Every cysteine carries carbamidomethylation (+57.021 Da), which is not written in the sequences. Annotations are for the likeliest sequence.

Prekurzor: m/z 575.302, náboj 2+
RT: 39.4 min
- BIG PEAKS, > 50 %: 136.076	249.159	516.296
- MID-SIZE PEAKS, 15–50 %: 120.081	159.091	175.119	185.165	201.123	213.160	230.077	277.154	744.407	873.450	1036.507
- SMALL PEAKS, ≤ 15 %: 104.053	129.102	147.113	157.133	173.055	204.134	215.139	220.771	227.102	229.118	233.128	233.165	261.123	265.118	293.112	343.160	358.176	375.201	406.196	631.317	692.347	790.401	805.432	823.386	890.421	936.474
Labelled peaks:
  104.053 immonium M
  136.076 immonium Y
  175.119 y(1)
  201.123 internal-ID-CO
  229.118 internal-ID
  249.159 a(2)
  265.118 internal-YE-CO
  277.154 b(2)
  293.112 internal-YE
  406.196 b(3)
  516.296 y(4)
  631.317 y(5)
  744.407 y(6)
  873.450 y(7)
  1036.507 y(8)
Candidate: IYEIDPMLR
Est. probability: 0.99
Could also be: none
Modifications: none
Formula: C52H84N12O15S
Share of listed intensity explained: 61%
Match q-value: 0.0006
Order taken from the database: P6-L8

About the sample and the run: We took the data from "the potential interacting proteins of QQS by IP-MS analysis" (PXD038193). Sample origin: Arabidopsis thaliana. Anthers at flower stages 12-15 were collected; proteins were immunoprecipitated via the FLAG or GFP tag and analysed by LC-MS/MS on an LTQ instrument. Sample details: material: anthers; time: flower stage 12-15; genotype: QQS overexpression (35S:QQS-Flag); extract: anti-FLAG immunoprecipitation. Proteolytic enzyme: trypsin. Instrument and fragmentation method: LTQ, HCD.